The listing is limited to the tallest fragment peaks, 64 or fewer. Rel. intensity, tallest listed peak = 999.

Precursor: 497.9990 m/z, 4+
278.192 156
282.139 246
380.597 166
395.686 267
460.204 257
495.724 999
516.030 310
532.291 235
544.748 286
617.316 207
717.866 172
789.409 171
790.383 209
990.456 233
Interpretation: HLTHDWEAPLAWTHFK
ID confidence: strong, 90%
Molecular formula: C95H129N25O23 | Matched intensity: 55% | Backbone bonds with an ion: 5 of 15 | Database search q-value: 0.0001 | From protein: Chaperone protein HtpG (htpG, Q1CZI7) | Residues: 261-276 | Organism: Myxococcus xanthus | Precursor neutral mass: 1987.967 Da | Residues the ladder does not order: H1-W6, P9-L10, A11-W12, T13-K16
Fragment ions:
b6++	395.69
b7++	460.20
b8++	495.72
y4	532.29
y6	789.41
b8	990.46

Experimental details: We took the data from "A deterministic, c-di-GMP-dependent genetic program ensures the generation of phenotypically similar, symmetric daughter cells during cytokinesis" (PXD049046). Sample from Myxococcus xanthus. Recorded for this sample: material: cells; treatment: biotin 100 µM and cephalexin 35 µg/ml; time: 4 h; medium: 1% CTT liquid medium; extract: streptavidin enrichment of biotinylated proteins, on-bead tryptic digest. Proteins were subjected to digestion with trypsin. Peptides were fragmented with HCD and the spectra were recorded on Orbitrap Exploris 480.